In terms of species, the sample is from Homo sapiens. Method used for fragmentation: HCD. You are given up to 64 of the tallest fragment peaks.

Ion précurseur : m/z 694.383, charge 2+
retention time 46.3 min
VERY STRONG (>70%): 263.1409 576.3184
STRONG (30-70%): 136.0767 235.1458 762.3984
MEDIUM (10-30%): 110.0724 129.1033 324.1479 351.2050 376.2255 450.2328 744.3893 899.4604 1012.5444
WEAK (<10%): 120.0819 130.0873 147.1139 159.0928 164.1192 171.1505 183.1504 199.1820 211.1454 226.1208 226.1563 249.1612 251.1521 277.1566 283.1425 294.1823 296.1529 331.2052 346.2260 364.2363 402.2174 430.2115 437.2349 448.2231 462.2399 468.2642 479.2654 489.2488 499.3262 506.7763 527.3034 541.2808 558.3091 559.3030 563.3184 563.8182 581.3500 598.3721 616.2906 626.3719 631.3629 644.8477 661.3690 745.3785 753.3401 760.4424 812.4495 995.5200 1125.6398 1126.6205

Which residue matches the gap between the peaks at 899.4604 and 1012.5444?
The interval measures 113.0840 and matches leucine or isoleucine (L/I), residue mass 113.0841.

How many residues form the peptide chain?
11 residues in total.

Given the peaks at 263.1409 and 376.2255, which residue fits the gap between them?
Difference 113.0846, in line with leucine or isoleucine (L/I) (residue mass 113.0841).

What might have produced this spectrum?
#1 VYLIHWPQGFK [very strong]

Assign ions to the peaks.
y5 (576.3184), b2 (263.1409), a2 (235.1458), immonium Y (136.0767), y6 (762.3984), b3 (376.2255), y7 (899.4604), y7^2 (450.2328), y3 (351.2050), y1-H2O (129.1033), int HW (324.1479), immonium H (110.0724), y8 (1012.5444), int LIH (364.2363), int PQGF (430.2115), y6-NH3 (745.3785), y1 (147.1139), int IH (251.1521), int PQ (226.1208), b6 (812.4495), y1-NH3 (130.0873), int HW-CO (296.1529), int PQG (283.1425), immonium F (120.0819), b5 (626.3719), int IHW (437.2349), y2-NH3 (277.1566), y4-NH3 (462.2399), y2 (294.1823), y9^2+i (563.8182), a5 (598.3721), y4 (479.2654), int YLIH (527.3034), y8^2 (506.7763), y10^2 (644.8477), y9^2 (563.3184), immonium W (159.0928), y8-NH3 (995.5200)

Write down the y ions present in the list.
y1, y2, y3, y4, y5, y6, y7, y8, y9 and y10.